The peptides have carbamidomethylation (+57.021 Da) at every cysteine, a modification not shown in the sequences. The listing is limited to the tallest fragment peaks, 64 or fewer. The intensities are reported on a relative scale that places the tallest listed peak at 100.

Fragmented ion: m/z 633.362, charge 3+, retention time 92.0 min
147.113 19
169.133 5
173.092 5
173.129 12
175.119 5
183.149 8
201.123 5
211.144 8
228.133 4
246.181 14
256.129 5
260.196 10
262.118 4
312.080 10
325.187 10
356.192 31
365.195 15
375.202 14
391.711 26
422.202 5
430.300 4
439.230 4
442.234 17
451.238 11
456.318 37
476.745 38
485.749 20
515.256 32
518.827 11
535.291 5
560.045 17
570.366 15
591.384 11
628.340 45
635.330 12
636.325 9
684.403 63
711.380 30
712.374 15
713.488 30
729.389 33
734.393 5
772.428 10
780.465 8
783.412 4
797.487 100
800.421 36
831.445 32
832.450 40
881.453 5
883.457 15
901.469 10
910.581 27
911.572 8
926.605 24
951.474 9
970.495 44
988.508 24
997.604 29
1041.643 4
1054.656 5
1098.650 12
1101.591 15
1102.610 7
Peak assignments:
  147.11 y1
  246.18 y2
  456.32 y4
  570.37 y5
  684.40 y6
  797.49 y7
  910.58 y8
  997.60 y9
  1098.65 y10
  515.26 b4
  628.34 b5
  729.39 b6
  365.20 b6 2+
  800.42 b7
  901.47 b8
  451.24 b8 2+
  988.51 b9
  1101.59 b10
  780.47 y7-NH3
  711.38 b6-H2O
  356.19 b6-H2O 2+
  391.71 b7-H2O 2+
  883.46 b8-H2O
  442.23 b8-H2O 2+
  970.50 b9-H2O
  485.75 b9-H2O 2+
  772.43 a7
  173.09 internal-TA
  173.13 internal-SI-CO
  183.15 internal-PI-CO
  201.12 internal-SI
  211.14 internal-PI
  228.13 internal-LN
  325.19 internal-NPI
  439.23 internal-LNNP
Best hit: [Carbamyl]-RESVLTATSILNNPIVK
Estimated confidence: confident, 99%
Mods: carbamylation on the N-terminus
Elemental formula: C82H144N24O27
Theoretical neutral mass: 1897.0633 Da
Matched intensity: 69%
Bonds covered: 12 of 16
From protein: DBIRD complex subunit ZNF326 (ZNF326, Q5BKZ1)
Protein's organism: Homo sapiens
Observed mass: 1897.064 Da
Residues whose order the peaks leave open: R1-V4, P14-I15

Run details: The sample is from Homo sapiens. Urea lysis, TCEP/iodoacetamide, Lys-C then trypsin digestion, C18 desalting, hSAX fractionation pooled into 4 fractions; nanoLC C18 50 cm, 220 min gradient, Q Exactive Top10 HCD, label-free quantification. Sample details: strain: NB4; material: cells; medium: RPMI-1640; method: label-free nanoLC-MS/MS, Q Exactive, Top10 HCD. Proteins were cut into peptides with trypsin. Fragmentation was carried out by HCD.